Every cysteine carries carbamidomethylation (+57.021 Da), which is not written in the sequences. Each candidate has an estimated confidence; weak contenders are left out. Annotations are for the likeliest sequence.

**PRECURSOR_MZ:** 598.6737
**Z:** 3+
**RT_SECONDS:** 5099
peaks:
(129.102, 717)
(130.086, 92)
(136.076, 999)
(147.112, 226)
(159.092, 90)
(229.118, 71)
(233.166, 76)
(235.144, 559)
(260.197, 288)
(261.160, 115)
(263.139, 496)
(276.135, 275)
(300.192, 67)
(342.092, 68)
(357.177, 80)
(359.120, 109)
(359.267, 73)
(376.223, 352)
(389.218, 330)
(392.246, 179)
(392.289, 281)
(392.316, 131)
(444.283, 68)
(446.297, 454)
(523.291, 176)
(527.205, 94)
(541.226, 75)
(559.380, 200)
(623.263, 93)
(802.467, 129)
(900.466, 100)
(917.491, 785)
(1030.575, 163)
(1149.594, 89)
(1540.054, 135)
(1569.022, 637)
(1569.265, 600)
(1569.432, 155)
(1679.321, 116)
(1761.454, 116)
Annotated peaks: y1-H2O+ at 129.102 | y1-NH3+ at 130.086 | immonium Y at 136.076 | y1+ at 147.112 | internal ID at 229.118 | internal LF-CO at 233.166 | a2+ at 235.144 | y2+ at 260.197 | internal LF at 261.160 | b2+ at 263.139 | internal FQ at 276.135 | internal ISV at 300.192 | internal NEI at 357.177 | internal DNE at 359.120 | y3+ at 359.267 | b3+ at 376.223 | internal LFQ at 389.218 | y4+ at 446.297 | b4+ at 523.291 | y5+ at 559.380 | y7+ at 802.467 | y8-NH3+ at 900.466 | y8+ at 917.491 | y9+ at 1030.575
Candidates, best first:
1) YVLFQIIDNEISVIK (0.99)
Molecular formula: C85H136N18O24; Calculated mass: 1792.9975 Da; Precursor error: +1.0 ppm; Bonds covered: 11 of 14; Protein: Cofilin (G4LZY0); Organism: Schistosoma mansoni; Neutral mass: 1792.999 Da

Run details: The analysed material came from Schistosoma mansoni. Recorded for this sample: material: esophageal fragment; time: adult, 45 days after mouse infection. Protease: trypsin.